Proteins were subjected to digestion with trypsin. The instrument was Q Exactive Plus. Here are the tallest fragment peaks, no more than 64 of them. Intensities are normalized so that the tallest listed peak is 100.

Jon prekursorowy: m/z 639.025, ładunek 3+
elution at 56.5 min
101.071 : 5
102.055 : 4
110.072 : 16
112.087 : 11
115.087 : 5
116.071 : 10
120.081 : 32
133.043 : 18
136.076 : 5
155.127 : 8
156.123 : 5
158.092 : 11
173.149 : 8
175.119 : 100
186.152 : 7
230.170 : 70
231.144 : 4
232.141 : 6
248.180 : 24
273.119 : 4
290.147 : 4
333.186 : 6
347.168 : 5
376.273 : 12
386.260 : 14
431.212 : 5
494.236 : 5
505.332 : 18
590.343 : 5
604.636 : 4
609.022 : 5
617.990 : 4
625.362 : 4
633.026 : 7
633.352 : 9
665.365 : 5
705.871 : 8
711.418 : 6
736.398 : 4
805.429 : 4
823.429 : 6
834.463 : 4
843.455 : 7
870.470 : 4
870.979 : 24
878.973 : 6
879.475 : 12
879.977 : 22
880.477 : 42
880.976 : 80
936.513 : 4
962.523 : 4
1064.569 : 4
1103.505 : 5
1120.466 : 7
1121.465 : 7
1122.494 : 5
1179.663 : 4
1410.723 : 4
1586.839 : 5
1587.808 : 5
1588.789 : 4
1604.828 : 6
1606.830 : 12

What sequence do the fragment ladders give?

In neutral form, the 3+ precursor at m/z 639.025 has a mass of 1914.053 Da.

y series, read from the C-terminus, beginning at water plus a proton (19.018):
y1 175.119: +156.101 = R
y2 290.147: +115.028 = D
y3 347.168: +57.021 = G
y4 494.236: +147.068 = F
y? 1179.663: +685.427 = a gap that this step does not resolve
y? 1410.723: +231.060 = a gap that may be A + C(+57.02) (this step gives no order)
What is left from the last y ion to MH+: 504.34 = a gap that may be F + K(+229.16) (this step gives no order)

b ions read from the N-terminal end; the starting point is a proton (1.007):
b2 505.332: +504.325 = a gap that may be F + K(+229.16) (this step gives no order)
b3 665.365: +160.033 = C(+57.02)
b4 736.398: +71.033 = A
b5 823.429: +87.031 = S
b6 936.513: +113.084 = L/I
b7 1064.569: +128.056 = Q

Joining the ladders at b 1064.569 and y 494.236: 357.26 = K(+229.16)

Result: (504.325 Da)C(cam)ASLQK(tmt)FGDR, incomplete where a mass is shown. L stands for leucine or isoleucine, which have the same mass.

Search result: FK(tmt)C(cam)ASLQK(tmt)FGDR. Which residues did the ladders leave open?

504.325: FK(tmt), 504.326 by calculation
Whole peptide: calculated 1914.055 Da, measured 1914.053.

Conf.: 99%
Assigned peaks: 175.12 -> y1 +R; 290.15 -> y2 +D; 347.17 -> y3 +G; 494.24 -> y4 +F; 1179.66 -> y8; 590.34 -> y8++; 1410.72 -> y10 +C(cam)A; 705.87 -> y10++; 505.33 -> b2 +FK(tmt); 665.37 -> b3 +C(cam); 333.19 -> b3++; 736.40 -> b4 +A; 823.43 -> b5 +S; 936.51 -> b6 +L; 1064.57 -> b7 +Q; 711.42 -> b8++ +K(tmt); 870.98 -> b11++ +FGD; 158.09 -> y1-NH3; 273.12 -> y2-NH3; 834.46 -> y5-NH3; 962.52 -> y6-NH3; 805.43 -> b5-H2O; 633.03 -> parent-H2O+++; 633.35 -> parent-NH3+++; 101.07 -> Imm-Q; 112.09 -> Imm-R-NH3; 120.08 -> Imm-F; 133.04 -> Imm-C(cam); 230.17 -> intact tag